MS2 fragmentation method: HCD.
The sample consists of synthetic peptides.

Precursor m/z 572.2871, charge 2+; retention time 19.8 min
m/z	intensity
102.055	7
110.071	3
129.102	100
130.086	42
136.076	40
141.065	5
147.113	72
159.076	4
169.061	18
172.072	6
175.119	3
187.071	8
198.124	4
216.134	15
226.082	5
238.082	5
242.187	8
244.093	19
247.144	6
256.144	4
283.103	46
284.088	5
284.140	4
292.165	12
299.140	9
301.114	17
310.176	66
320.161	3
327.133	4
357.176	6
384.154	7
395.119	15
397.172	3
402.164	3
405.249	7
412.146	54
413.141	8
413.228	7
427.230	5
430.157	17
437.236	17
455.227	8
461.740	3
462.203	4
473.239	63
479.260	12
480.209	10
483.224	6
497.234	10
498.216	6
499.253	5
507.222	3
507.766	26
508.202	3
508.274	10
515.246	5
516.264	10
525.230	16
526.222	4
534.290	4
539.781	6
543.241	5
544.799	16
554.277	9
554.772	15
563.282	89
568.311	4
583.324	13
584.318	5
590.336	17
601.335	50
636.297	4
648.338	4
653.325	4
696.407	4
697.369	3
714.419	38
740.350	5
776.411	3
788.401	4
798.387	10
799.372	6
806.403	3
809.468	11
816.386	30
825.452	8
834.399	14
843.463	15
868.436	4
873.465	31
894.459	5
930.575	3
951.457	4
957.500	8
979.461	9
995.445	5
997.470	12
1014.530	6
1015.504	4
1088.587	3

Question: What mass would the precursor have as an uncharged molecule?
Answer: Subtract 1.00728 from the m/z and multiply the result by 2: 1142.560 Da.

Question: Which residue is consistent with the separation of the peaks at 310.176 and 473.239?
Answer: Spacing 163.063 -> tyrosine (Y), residue mass 163.063.

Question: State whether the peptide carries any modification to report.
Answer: No.

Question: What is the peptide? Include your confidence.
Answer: EGNEIKYYK
Assignment confidence: near certain, 99%
Other contenders: none found

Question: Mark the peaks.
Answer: a1 at 102.055, y1-H2O at 129.102, y1-NH3 at 130.086, immonium Y at 136.076, y1 at 147.113, a2 at 159.076, b2-H2O at 169.061, internal-GN at 172.072, b2 at 187.071, internal-NE-H2O at 226.082, internal-IK at 242.187, internal-NE at 244.093, b3-H2O at 283.103, b3-NH3 at 284.088, y2-H2O at 292.165, internal-YY-CO at 299.140, b3 at 301.114, y2 at 310.176, internal-YY at 327.133, internal-NEI at 357.176, a4 at 402.164, internal-IKY at 405.249, b4-H2O at 412.146, y6-H2O++ at 413.228, b4 at 430.157, y3-H2O at 455.227, y3 at 473.239, y7++ at 479.260, y8-NH3++ at 499.253, y8++ at 507.766, a5 at 515.246, b5-H2O at 525.230, internal-EIKY at 534.290, b5 at 543.241, precursor-H2O++ at 563.282, internal-IKYY at 568.311, y4-H2O at 583.324, y4 at 601.335, b6-H2O at 653.325, y5 at 714.419, a7 at 806.403, b7-H2O at 816.386, y6-H2O at 825.452, b7 at 834.399, y6 at 843.463, y7 at 957.500, b8-H2O at 979.461, b8 at 997.470, y8 at 1014.530

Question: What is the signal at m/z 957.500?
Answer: At m/z 957.500: y7, corresponding to the last 7 residues (NEIKYYK), charge 1+.